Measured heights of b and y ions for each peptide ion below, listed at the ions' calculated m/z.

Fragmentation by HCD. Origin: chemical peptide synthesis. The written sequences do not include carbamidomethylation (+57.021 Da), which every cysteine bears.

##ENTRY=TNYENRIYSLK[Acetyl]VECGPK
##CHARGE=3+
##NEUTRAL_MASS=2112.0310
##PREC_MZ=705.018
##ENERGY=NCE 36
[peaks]
147.113=33% <y1>
216.098=65% <b2>
244.166=44% <y2>
301.187=59% <y3>
430.221=7% <y7(2+)>
461.218=83% <y4>
590.260=81% <y5>
689.329=100% <y6>
746.403=6% <y12(2+)>
778.348=27% <b6>
803.424=49% <y13(2+)>
859.434=93% <y7>
867.946=52% <y14(2+)>
891.432=10% <b7>
949.477=97% <y15(2+)>
972.518=11% <y8>
1006.499=9% <y16(2+)>
1059.550=27% <y9>
1141.527=7% <b9>
1222.614=20% <y10>
1254.611=10% <b10>
//

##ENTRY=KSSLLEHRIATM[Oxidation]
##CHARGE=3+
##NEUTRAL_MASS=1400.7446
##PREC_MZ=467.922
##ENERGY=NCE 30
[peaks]
166.053=89% <y1>
216.134=4% <b2>
267.101=32% <y2>
338.138=6% <y3>
372.695=17% <y6(2+)>
398.222=7% <b7(2+)>
416.250=8% <b4>
437.216=4% <y7(2+)>
451.222=4% <y4>
476.272=17% <b8(2+)>
493.758=6% <y8(2+)>
529.334=7% <b5>
532.814=11% <b9(2+)>
550.300=7% <y9(2+)>
568.333=34% <b10(2+)>
593.816=21% <y10(2+)>
607.323=20% <y5>
618.857=42% <b11(2+)>
637.332=100% <y11(2+)>
658.377=7% <b6>
744.382=18% <y6>
873.425=13% <y7>
986.509=6% <y8>
//

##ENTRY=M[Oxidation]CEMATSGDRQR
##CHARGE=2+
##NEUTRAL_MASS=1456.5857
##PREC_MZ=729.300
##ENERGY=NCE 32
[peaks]
175.119=39% <y1>
303.178=23% <y2>
308.073=26% <b2>
437.116=31% <b3>
459.279=100% <y3>
511.246=43% <y9(2+)>
568.156=16% <b4>
575.767=19% <y10(2+)>
631.327=16% <y5>
655.782=21% <y11(2+)>
890.444=25% <y8>
1283.481=14% <b11>
//

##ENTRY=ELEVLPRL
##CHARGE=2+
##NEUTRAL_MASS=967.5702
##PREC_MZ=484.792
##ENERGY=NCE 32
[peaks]
132.102=4% <y1>
243.134=20% <b2>
249.674=2% <y4(2+)>
288.203=6% <y2>
372.177=8% <b3>
385.256=100% <y3>
498.340=85% <y4>
597.408=78% <y5>
726.451=85% <y6>
839.535=3% <y7>
//

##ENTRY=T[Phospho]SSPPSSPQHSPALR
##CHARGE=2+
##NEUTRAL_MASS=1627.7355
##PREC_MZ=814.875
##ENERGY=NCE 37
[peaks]
175.119=8% <y1>
269.053=1% <b2>
453.251=7% <y8(2+)>
456.293=12% <y4>
496.767=5% <y9(2+)>
540.283=2% <y10(2+)>
543.325=16% <y5>
588.810=24% <y11(2+)>
637.336=100% <y12(2+)>
680.384=10% <y6>
680.852=4% <y13(2+)>
808.442=3% <y7>
905.495=39% <y8>
992.527=11% <y9>
1079.559=15% <y10>
1176.612=40% <y11>
1273.665=14% <y12>
//

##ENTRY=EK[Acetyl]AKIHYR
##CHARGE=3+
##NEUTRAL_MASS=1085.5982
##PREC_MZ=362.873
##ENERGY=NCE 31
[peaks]
175.119=32% <y1>
238.124=45% <y3(2+)>
294.666=15% <y4(2+)>
300.155=2% <b2>
338.182=74% <y2>
358.714=35% <y5(2+)>
394.232=47% <y6(2+)>
475.241=100% <y3>
479.285=10% <y7(2+)>
588.325=80% <y4>
716.420=27% <y5>
787.457=5% <y6>
//